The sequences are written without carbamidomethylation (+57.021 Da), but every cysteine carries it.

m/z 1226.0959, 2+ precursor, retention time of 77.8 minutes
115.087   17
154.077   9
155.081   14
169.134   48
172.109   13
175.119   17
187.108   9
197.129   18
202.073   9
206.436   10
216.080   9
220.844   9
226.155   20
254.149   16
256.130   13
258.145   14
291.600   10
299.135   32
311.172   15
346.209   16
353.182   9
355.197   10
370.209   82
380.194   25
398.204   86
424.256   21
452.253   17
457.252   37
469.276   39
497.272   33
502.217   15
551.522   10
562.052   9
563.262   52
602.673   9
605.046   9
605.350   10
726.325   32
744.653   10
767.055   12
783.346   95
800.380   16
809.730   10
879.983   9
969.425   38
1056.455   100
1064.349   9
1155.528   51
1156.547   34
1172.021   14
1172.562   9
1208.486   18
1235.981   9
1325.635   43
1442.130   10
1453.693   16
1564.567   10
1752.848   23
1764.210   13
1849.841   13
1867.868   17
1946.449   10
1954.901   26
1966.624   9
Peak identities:
346.209 y_3 +AQK
563.262 y_5 +GC
726.325 y_6 +Y
783.346 y_7 +G
969.425 y_8 +W
1056.455 y_9 +S
1155.528 y_10 +V
1325.635 y_12 +GI
1453.693 y_13 +Q
1752.848 y_16 +GEL
1867.868 y_17 +N[+0.9840]
1954.901 y_18 +S
299.135 b_4
398.204 b_5 +V
497.272 b_6 +V
258.145 y_2-NH3
1849.841 y_17-H2O
380.194 b_5-H2O
370.209 a_5
469.276 a_6
155.081 internal GP
169.134 internal PV-CO
187.108 internal VS
197.129 internal PV
254.149 internal GPV
311.172 internal GGPV
Assignment: SGGPVVSN[+0.9840]GELQGIVSWGYGCAQK
Match probability: 75%
Runners-up: SGGPVVSNGELQGIVSWGYGCAQK selected as M+1 - 15%
Either deamidation, or the instrument picked a heavier isotope.
Taxon: Homo sapiens

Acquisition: The sample under study is from Homo sapiens. Conditions of this sample: clinical group: histologically normal; time: adult; material: pancreas; extract: basic reversed-phase peptide fractionation; method: basic reversed-phase fractionation, LTQ Orbitrap Elite; fraction: 18. Fragmented using HCD.